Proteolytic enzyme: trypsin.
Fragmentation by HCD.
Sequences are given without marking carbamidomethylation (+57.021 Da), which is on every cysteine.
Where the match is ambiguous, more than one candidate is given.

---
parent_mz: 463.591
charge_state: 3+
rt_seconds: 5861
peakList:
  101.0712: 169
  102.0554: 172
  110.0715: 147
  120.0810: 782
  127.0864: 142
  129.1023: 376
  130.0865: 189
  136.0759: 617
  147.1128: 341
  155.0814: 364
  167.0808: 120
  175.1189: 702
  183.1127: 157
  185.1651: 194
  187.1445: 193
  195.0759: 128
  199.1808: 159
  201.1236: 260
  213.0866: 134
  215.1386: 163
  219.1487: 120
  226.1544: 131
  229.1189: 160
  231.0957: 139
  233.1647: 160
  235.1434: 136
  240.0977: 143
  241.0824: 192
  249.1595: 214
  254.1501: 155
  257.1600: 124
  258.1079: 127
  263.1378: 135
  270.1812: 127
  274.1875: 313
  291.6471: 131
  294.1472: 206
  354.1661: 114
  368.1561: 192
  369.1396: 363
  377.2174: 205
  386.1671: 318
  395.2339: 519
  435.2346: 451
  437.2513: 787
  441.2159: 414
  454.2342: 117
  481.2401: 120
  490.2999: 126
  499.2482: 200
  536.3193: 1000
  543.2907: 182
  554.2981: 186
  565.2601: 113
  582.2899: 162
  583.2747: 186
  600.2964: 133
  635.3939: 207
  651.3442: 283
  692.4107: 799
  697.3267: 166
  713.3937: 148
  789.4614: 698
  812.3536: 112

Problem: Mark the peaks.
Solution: 175.1189 y1 +R | 274.1875 y2 +V | 437.2513 y3 +Y | 536.3193 y4 +V | 635.3939 y5 +V | 692.4107 y6 +G | 789.4614 y7 +P | 395.2339 y7 2+ | 258.1079 b2 +QE | 386.1671 b3 +Q | 499.2482 b4 +L | 600.2964 b5 +T | 257.1600 y2-NH3 | 240.0977 b2-H2O | 241.0824 b2-NH3 | 368.1561 b3-H2O | 369.1396 b3-NH3 | 481.2401 b4-H2O | 582.2899 b5-H2O | 583.2747 b5-NH3 | 101.0712 a1 | 127.0864 internal PG-CO | 155.0814 internal PG | 187.1445 internal LT-CO | 215.1386 internal LT | 235.1434 internal VY-CO | 254.1501 internal PGV | 263.1378 internal VY | 102.0554 E immonium | 136.0759 Y immonium

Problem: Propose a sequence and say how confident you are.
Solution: QEQLTPGVVYVR [0.99]

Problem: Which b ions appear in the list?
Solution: b2, b3, b4 and b5.

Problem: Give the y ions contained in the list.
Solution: y1, y2, y3, y4, y5, y6 and y7.